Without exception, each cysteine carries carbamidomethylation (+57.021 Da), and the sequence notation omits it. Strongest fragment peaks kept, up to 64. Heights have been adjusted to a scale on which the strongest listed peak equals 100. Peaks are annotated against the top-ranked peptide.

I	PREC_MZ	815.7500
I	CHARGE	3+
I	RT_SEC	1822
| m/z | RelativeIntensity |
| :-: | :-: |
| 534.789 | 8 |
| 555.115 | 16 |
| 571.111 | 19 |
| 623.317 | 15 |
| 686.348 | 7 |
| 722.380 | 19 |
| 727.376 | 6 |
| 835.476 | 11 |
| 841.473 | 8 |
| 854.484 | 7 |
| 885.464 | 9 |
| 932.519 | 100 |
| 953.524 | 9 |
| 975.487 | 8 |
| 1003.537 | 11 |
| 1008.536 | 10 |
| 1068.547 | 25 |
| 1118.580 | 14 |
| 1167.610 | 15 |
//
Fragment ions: {"y5": 623.317, "y6": 722.380, "y7": 835.476, "y8": 932.519, "y9": 1003.537, "y10": 1118.580, "b10": 953.524, "b11": 1068.547, "b11^2": 534.789, "b12": 1167.610}
Proposed sequence: AANGPMKGILDVCDAPLVSVDFR (confidence 90%)
Theoretical neutral mass: 2444.2192 Da | Error: +3.7 ppm | Intensity explained: 72% | Residues whose order the peaks leave open: A1-L10, S19-R23

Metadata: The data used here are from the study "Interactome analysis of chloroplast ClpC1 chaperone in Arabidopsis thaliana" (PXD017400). Source organism: Arabidopsis thaliana. The enzyme used for digestion was trypsin. The mass spectrometer used for acquisition was Q Exactive.